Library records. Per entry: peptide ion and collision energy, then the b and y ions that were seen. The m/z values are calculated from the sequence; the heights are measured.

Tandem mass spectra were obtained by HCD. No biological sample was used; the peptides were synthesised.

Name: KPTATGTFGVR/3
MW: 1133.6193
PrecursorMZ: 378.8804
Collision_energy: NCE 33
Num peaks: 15
175.119 45 y_1
226.155 14 b_2
239.642 7 y_4++
274.187 11 y_2
327.203 6 b_3
329.182 4 b_7++
331.209 100 y_3
398.240 9 b_4
478.277 53 y_4
499.287 5 b_5
556.309 14 b_6
579.325 4 y_5
636.346 5 y_6
657.357 11 b_7
737.394 1 y_7

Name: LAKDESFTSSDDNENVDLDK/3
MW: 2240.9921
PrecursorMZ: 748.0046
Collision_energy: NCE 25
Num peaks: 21
147.113 35 y_1
185.128 29 b_2
262.140 61 y_2
375.224 38 y_3
428.250 10 b_4
446.724 22 b_8++
490.251 100 y_4
531.241 12 y_9++
557.293 11 b_5
589.319 30 y_5
591.270 10 b_11++
644.325 32 b_6
703.362 77 y_6
791.393 60 b_7
832.405 39 y_7
892.441 40 b_8
946.448 32 y_8
1061.475 31 y_9
1176.501 33 y_10
1263.534 32 y_11
1350.566 16 y_12

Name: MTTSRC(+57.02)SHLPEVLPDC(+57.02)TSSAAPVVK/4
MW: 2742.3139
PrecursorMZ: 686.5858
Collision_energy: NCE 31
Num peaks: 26
147.113 34 y_1
173.128 15 y_3++
233.095 10 b_2
246.181 20 y_2
336.208 4 y_7++
442.302 46 y_4
481.203 26 b_8++
513.340 19 y_5
537.745 29 b_9++
575.608 4 b_15+++
584.377 25 y_6
616.303 12 y_12++
650.792 55 b_11++
671.409 56 y_7
700.326 100 b_12++
756.869 91 b_13++
758.441 48 y_8
805.395 6 b_14++
859.488 18 y_9
862.908 27 b_15++
871.432 5 y_24+++
891.969 8 y_17++
942.924 9 b_16++
961.398 13 b_8
1019.519 5 y_10
1074.482 45 b_9

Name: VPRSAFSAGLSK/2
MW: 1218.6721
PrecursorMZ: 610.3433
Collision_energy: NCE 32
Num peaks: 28
147.113 39 y_1
197.128 2 b_2
234.145 100 y_2
347.229 11 y_3
353.230 6 b_3
373.203 1 b_7++
404.250 16 y_4
408.722 3 b_8++
437.233 9 b_9++
440.262 2 b_4
475.287 7 y_5
493.775 3 b_10++
511.299 3 b_5
512.283 4 y_10++
537.291 8 b_11++
560.809 21 y_11++
562.320 6 y_6
658.367 10 b_6
709.388 3 y_7
745.399 12 b_7
780.425 3 y_8
816.436 17 b_8
867.457 8 y_9
873.458 98 b_9
986.542 64 b_10
1023.558 1 y_10
1073.574 25 b_11
1120.611 4 y_11

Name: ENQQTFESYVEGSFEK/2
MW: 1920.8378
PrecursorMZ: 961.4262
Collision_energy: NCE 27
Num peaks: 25
147.113 11 y_1
244.093 13 b_2
276.155 10 y_2
372.151 23 b_3
423.224 18 y_3
500.210 16 b_4
510.256 13 y_4
567.277 57 y_5
601.258 12 b_5
696.320 68 y_6
748.326 7 b_6
775.854 2 y_13++
795.388 44 y_7
839.883 8 y_14++
877.369 3 b_7
958.452 41 y_8
964.401 5 b_8
1045.484 96 y_9
1127.464 3 b_9
1174.526 91 y_10
1226.532 3 b_10
1321.595 99 y_11
1422.642 100 y_12
1550.701 30 y_13
1678.760 4 y_14